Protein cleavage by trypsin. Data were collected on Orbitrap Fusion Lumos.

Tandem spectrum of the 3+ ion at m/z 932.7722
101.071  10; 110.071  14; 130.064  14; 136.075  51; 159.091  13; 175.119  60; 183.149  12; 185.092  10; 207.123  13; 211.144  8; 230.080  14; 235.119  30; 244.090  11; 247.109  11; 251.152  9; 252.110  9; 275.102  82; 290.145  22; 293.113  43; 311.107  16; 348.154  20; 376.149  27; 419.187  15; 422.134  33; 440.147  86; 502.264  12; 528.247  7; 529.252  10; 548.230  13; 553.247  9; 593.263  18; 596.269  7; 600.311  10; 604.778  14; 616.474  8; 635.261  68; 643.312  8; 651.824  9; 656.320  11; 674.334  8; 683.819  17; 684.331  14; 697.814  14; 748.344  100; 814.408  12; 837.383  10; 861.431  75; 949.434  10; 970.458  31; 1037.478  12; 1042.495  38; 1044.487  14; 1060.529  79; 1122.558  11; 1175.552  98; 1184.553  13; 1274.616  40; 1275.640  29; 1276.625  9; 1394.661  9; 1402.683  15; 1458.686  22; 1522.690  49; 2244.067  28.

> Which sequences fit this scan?
[+42.0106]-SYM[+15.9949]LPHLHNGWQVDQAILSEEDR (confidence 99%)

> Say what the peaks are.
imm(Q) 101.07
imm(H) 110.07
imm(Y) 136.08
imm(W) 159.09
y1 175.12
internal LP-CO 183.15
internal PH-CO 207.12
internal LP 211.14
internal PH 235.12
internal DQ 244.09
internal HL 251.15
internal HN 252.11
b2-H2O 275.10
y2 290.15
b2 293.11
internal YM[+15.9949] 311.11
b3-CH4SO 376.15
y3 419.19
b3-H2O 422.13
b3 440.15
y4 548.23
b10-NH3^2+ 596.27
b10^2+ 604.78
y5 635.26
b11^2+ 697.81
y6 748.34
y7 861.43
b8 1037.48
y9 1060.53
y19^2+ 1122.56
y10 1175.55
y11 1274.62
y12 1402.68
b12-CH4SO 1458.69
b12 1522.69
y19 2244.07